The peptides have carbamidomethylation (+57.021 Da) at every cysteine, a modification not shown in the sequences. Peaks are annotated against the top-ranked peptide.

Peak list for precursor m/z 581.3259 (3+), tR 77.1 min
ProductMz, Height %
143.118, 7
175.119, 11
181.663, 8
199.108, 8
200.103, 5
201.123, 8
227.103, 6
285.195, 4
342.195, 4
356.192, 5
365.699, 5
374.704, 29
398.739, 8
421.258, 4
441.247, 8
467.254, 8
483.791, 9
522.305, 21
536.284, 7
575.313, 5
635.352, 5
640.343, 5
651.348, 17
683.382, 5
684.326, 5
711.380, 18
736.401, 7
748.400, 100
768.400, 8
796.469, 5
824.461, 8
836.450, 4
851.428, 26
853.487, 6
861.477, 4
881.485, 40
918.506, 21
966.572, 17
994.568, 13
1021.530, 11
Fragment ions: 175.119 y(1), 199.108 int(PE-CO), 227.103 int(PE), 356.192 b(6) 2+, 365.699 y(6)-H2O 2+, 374.704 y(6) 2+, 421.258 y(3), 441.247 b(8) 2+, 522.305 y(4), 640.343 b(5), 651.348 y(5), 683.382 a(6), 711.380 b(6), 748.400 y(6), 796.469 a(7), 824.461 b(7), 853.487 a(8), 861.477 y(7), 881.485 b(8), 918.506 y(8), 966.572 a(9), 994.568 b(9)
Putative peptide: KRPEEAIGLPETFVR (very strong, 99%)
Elemental formula: C78H128N22O23 | Calculated monoisotopic mass: 1740.9523 Da | Taxon: Mycobacterium tuberculosis | Precursor neutral mass: 1740.956 Da
Further peaks fit a co-eluting peptide: AAGIDTVVFDR, 2+, precursor 582.31. Ions: 200.103 b(3), 536.284 y(4), 635.352 y(5), 736.401 y(6), 851.428 y(7), 1021.530 y(9)

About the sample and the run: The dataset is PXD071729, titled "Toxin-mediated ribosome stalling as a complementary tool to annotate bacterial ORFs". The origin of the sample is Mycobacterium tuberculosis H37Rv. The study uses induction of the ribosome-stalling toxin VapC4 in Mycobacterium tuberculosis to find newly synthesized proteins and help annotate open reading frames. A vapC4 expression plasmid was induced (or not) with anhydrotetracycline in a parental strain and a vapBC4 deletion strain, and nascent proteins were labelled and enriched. Enzyme: trypsin. The instrument used was Orbitrap Eclipse.